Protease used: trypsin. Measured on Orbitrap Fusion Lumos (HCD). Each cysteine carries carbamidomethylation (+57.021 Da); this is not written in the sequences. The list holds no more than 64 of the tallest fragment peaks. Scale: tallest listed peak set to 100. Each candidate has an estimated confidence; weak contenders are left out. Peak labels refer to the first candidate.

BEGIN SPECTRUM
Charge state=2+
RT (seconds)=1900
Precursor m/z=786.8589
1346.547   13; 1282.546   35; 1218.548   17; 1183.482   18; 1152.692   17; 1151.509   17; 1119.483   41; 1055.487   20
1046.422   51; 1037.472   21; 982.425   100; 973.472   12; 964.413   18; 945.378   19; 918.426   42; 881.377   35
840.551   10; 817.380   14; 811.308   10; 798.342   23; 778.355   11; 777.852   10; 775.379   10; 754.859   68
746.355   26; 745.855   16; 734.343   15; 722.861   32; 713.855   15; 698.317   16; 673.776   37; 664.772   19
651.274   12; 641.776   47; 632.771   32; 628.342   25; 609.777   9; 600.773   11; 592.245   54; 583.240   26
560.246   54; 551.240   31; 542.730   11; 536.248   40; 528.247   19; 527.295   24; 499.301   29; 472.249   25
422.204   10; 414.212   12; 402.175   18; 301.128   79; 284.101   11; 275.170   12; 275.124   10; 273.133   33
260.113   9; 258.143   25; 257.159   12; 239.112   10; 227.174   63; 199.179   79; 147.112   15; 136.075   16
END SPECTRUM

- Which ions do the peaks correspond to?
  147.112 is y1 +K, 275.170 is y2 +Q, 422.204 is y3 +M(+15.99), 536.248 is y4 +N, 651.274 is y5 +D, 798.342 is y6 +F, 945.378 is y7 +M(+15.99), 1046.422 is y8 +T, 1183.482 is y9 +H, 592.245 is y9++, 1346.547 is y10 +Y, 673.776 is y10++, 227.174 is b2 +II, 527.295 is b4 +YH, 628.342 is b5 +T, 775.379 is b6 +M(+15.99), 1037.472 is b8 +FD, 1151.509 is b9 +N, 257.159 is y2-H2O, 258.143 is y2-NH3, 472.249 is y4-CH4SO, 734.343 is y6-CH4SO, 881.377 is y7-CH4SO, 982.425 is y8-CH4SO, 1119.483 is y9-CH4SO, 560.246 is y9-CH4SO++, 583.240 is y9-H2O++, 1282.546 is y10-CH4SO, 641.776 is y10-CH4SO++, 664.772 is y10-H2O++, 973.472 is b8-CH4SO, 199.179 is a2, 499.301 is a4, 754.859 is precursor-CH4SO++, 777.852 is precursor-H2O++, 402.175 is internal YHT, 414.212 is internal IYH, 136.075 is Y immonium, 778.355 is precursor-H2O++ M+1

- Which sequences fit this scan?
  {"IIYHTM(+15.99)FDNM(+15.99)QK": 0.99}

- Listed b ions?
  b2, b4, b5, b6, b8 and b9.

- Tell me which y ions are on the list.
  y1, y2, y3, y4, y5, y6, y7, y8, y9 and y10.

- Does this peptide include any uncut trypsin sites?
  None were missed.